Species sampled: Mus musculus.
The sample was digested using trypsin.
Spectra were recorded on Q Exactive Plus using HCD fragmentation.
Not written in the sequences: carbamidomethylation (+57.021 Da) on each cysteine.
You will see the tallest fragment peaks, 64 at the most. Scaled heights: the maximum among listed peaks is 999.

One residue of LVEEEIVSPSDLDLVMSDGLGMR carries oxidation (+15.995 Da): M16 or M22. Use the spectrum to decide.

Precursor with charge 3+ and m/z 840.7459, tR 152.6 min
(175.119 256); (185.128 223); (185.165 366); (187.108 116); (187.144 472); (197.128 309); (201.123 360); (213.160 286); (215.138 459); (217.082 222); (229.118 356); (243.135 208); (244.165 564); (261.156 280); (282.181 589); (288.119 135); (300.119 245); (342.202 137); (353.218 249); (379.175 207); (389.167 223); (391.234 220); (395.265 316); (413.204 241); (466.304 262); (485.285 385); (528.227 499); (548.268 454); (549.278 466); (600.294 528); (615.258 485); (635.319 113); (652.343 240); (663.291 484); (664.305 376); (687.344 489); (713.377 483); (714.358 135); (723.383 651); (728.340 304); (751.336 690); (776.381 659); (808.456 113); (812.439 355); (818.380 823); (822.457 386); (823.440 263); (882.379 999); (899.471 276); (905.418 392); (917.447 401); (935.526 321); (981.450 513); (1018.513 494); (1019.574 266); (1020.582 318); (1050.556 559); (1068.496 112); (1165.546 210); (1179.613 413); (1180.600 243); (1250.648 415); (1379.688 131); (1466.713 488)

The peptide is LVEEEIVSPSDLDLVMSDGLGM[Oxidation]R; the site is M22. The assignment to M22 agrees with y(5) at 549.278, y(6) at 664.305 and y(7) at 751.336, while the assignment to M16 does not.

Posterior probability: 0.99
Interpreted peaks:
y(1)	175.119
a(2)	185.165
b(2)	213.160
int PSD	300.119
b(3)	342.202
y(3)	379.175
int PSDL	413.204
y(5)-CH4SO	485.285
int PSDLD	528.227
y(5)	549.278
y(6)	664.305
y(7)-CH4SO	687.344
b(6)	713.377
y(7)	751.336
b(7)	812.439
y(8)-CH4SO	818.380
y(8)	882.379
b(8)	899.471
y(9)-CH4SO	917.447
y(9)	981.450